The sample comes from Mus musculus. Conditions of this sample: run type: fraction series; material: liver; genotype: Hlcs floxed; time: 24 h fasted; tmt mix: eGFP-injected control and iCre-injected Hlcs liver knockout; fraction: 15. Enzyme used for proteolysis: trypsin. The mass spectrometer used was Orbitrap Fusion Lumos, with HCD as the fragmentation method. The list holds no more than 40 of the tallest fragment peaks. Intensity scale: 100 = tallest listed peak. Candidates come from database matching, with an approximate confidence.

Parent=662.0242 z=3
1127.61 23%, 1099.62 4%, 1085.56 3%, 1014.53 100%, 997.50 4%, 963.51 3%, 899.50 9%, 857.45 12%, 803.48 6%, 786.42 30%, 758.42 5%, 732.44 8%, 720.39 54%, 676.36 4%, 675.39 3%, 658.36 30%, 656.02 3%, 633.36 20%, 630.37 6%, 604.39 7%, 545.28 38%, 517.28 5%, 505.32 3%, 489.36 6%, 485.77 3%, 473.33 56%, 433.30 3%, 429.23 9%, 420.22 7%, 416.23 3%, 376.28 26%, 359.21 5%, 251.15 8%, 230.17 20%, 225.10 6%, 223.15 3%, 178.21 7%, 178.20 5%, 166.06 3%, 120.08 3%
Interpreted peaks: b7 at 1014.53 | y2 at 473.33 | y4 at 720.39 | b3 at 545.28 | b4 at 658.36 | b5 at 786.42 | y1 at 376.28 | b8 at 1127.61 | y3 at 633.36 | intact tag at 230.17 | y5 at 857.45 | y5++ at 429.23 | b6 at 899.50 | internal LH at 251.15 | y5-H2O++ at 420.22 | a4 at 630.37 | internal HS at 225.10 | b1 at 359.21 | a5 at 758.42 | a3 at 517.28 | a8 at 1099.62 | b10++ at 676.36 | b7-NH3 at 997.50 | b2 at 416.23 | y7 at 1085.56 | y6++ at 485.77 | internal LH-CO at 223.15 | p-H2O+++ at 656.02
Sequence: (+229.16)-EGEIQLDLHSC(+57.02)PK(+229.16)
Probability: 99%
Other contenders: none
Formula: C80[13C]8H144N20[15N]2O27S; Cleavages seen: 12 of 12; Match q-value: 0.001; Order taken from the database: none